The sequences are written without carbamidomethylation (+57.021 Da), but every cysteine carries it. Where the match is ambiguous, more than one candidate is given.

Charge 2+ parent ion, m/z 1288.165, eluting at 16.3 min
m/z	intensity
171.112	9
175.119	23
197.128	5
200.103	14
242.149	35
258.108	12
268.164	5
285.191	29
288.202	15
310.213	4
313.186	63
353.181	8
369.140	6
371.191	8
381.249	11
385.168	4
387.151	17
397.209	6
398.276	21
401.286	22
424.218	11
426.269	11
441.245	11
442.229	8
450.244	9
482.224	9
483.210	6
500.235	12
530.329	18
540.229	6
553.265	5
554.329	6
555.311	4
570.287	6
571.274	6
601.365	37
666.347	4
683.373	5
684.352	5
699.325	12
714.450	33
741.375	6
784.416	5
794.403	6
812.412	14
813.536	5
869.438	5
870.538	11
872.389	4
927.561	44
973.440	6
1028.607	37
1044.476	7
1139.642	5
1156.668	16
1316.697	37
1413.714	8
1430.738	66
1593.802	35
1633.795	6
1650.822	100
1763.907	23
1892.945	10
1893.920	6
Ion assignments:
mz,ion
175.12,y1 +R
288.20,y2 +L
401.29,y3 +I
530.33,y4 +E
601.37,y5 +A
714.45,y6 +I
870.54,y8 +GV
927.56,y9 +G
1028.61,y10 +T
1156.67,y11 +Q
1316.70,y12 +C
1430.74,y13 +N
1593.80,y14 +Y
1650.82,y15 +G
1763.91,y16 +L
1892.95,y17 +E
171.11,b2 +IG
242.15,b3 +A
313.19,b4 +A
426.27,b5 +I
554.33,b6 +Q
683.37,b7 +E
812.41,b8 +E
1139.64,y11-NH3
1413.71,y13-NH3
1633.80,y15-NH3
666.35,b7-NH3
794.40,b8-H2O
285.19,a4
398.28,a5
784.42,a8
200.10,internal-GAA
258.11,internal-QE
353.18,internal-IQE-H2O
369.14,internal-QEE-H2O
371.19,internal-IQE
387.15,internal-QEE
442.23,internal-AIQE
500.24,internal-IQEE
Top hit: IGAAIQEELGYNCQTGGVIAEILR 99%
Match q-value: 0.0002; Observed mass: 2574.315 Da

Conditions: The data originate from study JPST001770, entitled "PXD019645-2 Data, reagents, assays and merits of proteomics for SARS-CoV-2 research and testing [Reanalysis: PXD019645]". Proteolysis was carried out with trypsin. Spectra from Orbitrap Fusion Lumos.